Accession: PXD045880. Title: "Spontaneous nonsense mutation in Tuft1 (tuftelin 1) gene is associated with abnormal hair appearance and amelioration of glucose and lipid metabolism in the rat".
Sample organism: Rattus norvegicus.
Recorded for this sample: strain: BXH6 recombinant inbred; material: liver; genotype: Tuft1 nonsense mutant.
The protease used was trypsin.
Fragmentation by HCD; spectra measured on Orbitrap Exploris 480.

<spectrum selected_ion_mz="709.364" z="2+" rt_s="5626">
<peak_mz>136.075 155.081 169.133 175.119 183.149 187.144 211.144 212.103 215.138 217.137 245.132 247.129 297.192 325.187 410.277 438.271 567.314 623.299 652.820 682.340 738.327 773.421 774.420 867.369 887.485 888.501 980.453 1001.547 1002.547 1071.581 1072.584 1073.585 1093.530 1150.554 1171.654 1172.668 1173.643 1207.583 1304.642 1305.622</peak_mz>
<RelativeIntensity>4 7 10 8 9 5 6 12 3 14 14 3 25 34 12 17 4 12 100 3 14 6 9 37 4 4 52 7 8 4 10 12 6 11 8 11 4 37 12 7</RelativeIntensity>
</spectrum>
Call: IPGGIIEDSC(+45.99)VLR
Confidence in the match: 99%
Competing matches: none close
Modifications: methylthio (MMTS) blocking on C10 | Calculated mass: 1416.7105 Da | Cleavages seen: 9 of 12 | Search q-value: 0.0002 | Protein: T-complex protein 1 subunit gamma (Cct3, Q6P502) | Protein's organism: Rattus norvegicus | Neutral mass: 1416.713 Da | Order not fixed by the main ion series: S9-L12
Peaks accounted for:
155.08: internal PG
175.12: y1
183.15: a2
211.14: b2
212.10: internal PGG
297.19: a4
325.19: b4
410.28: a5
438.27: b5
567.31: internal PGGIIE
623.30: y5
652.82: y12^2
738.33: y6
867.37: y7
980.45: y8
1093.53: y9
1150.55: y10
1207.58: y11
1304.64: y12